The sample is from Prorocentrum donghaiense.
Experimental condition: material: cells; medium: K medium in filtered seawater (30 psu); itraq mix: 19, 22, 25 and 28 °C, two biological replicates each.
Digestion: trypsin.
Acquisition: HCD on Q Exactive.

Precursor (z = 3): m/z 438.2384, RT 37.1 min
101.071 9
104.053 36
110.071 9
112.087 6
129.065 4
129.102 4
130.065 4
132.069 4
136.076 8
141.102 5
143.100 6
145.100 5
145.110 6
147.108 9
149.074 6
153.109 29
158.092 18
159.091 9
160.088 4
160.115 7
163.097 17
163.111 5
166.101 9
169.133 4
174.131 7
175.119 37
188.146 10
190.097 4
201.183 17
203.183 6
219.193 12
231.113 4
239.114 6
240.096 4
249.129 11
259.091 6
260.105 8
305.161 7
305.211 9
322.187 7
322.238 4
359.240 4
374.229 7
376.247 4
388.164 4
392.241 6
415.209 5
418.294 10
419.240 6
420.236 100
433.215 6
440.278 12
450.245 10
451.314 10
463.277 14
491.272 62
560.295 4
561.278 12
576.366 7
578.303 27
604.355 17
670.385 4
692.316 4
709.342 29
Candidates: {"(itraq8)-DAIMQQFR": "secure, 99%"}
Modified residues: an iTRAQ 8-plex tag on the N-terminus; Monoisotopic mass: 1311.6912 Da; Precursor mass error: +1.6 ppm; Bond coverage: 7 of 7; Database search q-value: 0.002
Fragment assignments: Imm-Q 101.071; Imm-M 104.053; Imm-R-NH3 112.087; y(1)-NH3 158.092; y(1) 175.119; int MQ 260.105; y(2)-NH3 305.161; tag ion 305.211; y(2) 322.187; int MQQ 388.164; a(1) 392.241; b(1) 420.236; y(3)-NH3 433.215; y(3) 450.245; a(2) 463.277; b(2) 491.272; y(4)-H2O 560.295; y(4)-NH3 561.278; a(3) 576.366; y(4) 578.303; b(3) 604.355; y(5)-NH3 692.316; y(5) 709.342